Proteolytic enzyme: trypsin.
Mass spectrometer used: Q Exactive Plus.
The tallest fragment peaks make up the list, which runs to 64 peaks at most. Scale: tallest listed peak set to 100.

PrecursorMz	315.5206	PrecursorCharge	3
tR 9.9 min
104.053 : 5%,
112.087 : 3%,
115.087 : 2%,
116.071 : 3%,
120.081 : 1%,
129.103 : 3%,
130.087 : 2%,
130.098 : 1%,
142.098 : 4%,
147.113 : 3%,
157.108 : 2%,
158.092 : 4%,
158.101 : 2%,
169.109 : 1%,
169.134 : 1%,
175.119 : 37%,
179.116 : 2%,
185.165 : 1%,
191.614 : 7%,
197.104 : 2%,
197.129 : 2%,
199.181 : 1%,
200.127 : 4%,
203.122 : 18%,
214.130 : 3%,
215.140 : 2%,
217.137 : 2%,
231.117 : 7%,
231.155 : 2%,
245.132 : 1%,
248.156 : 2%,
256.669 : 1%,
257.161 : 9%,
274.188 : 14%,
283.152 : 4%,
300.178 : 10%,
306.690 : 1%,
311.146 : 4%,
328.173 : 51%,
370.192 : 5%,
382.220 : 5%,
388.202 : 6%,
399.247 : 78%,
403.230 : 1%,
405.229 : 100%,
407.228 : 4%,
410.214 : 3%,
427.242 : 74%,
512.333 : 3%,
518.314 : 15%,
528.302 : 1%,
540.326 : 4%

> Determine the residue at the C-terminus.
That is arginine (R).

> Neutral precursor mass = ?
Computed: 943.540 Da. Method: (m/z − 1.00728) × 3.

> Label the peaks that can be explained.
104.053	M immonium
112.087	R-NH3 immonium
157.108	y(1)-H2O
158.092	y(1)-NH3
175.119	y(1)
197.104	b(2)-NH3
203.122	internal-MV-CO
214.130	b(2)
217.137	internal-IM-CO
231.117	internal-MV
245.132	internal-IM
257.161	y(2)-NH3
274.188	y(2)
300.178	a(3)
311.146	b(3)-NH3
328.173	b(3)
388.202	y(3)-NH3
399.247	a(4)
405.229	y(3)
410.214	b(4)-NH3
427.242	b(4)
512.333	a(5)
518.314	y(4)
540.326	b(5)

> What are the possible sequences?
RGNVIMVR
Conf.: 0.99

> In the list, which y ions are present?
y1, y2, y3 and y4.

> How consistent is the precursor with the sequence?
theoretical_mz=315.5201; error=+1.5 ppm.